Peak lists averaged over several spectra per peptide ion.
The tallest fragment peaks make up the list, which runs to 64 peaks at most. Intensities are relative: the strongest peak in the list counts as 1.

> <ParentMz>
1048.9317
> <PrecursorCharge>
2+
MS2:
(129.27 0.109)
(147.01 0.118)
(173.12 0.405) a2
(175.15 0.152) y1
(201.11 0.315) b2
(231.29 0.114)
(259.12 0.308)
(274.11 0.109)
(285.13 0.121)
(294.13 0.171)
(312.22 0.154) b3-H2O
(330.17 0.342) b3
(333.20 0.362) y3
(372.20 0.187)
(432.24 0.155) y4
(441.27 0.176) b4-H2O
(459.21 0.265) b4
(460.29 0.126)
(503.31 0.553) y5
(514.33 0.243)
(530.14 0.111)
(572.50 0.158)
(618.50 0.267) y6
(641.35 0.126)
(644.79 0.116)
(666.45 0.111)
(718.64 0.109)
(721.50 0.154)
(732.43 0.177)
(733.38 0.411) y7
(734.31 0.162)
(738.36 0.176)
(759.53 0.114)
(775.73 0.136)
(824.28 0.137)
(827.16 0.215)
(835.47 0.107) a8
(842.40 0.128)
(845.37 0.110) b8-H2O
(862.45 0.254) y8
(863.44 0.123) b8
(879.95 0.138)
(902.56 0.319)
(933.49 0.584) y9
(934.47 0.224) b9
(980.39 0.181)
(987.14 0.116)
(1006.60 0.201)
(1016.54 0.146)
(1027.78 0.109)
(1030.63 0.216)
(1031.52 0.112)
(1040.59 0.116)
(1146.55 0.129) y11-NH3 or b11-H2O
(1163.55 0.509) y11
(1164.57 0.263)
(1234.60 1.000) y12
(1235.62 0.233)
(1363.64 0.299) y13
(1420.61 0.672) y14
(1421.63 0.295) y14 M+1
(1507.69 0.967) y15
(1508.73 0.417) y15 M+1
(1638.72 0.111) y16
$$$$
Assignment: SLEEMSGEADDAEDDAVGTR
Probability: 0.99
Mods: none
Formula: C81H129N23O40S
Calculated monoisotopic mass: 2095.8488 Da
Explained intensity: 61%
Bonds covered: 16 of 19

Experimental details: The sample material stems from Zea mays. Dissociation method: HCD. Fragment masses are of low resolution, good to about 0.5 m/z.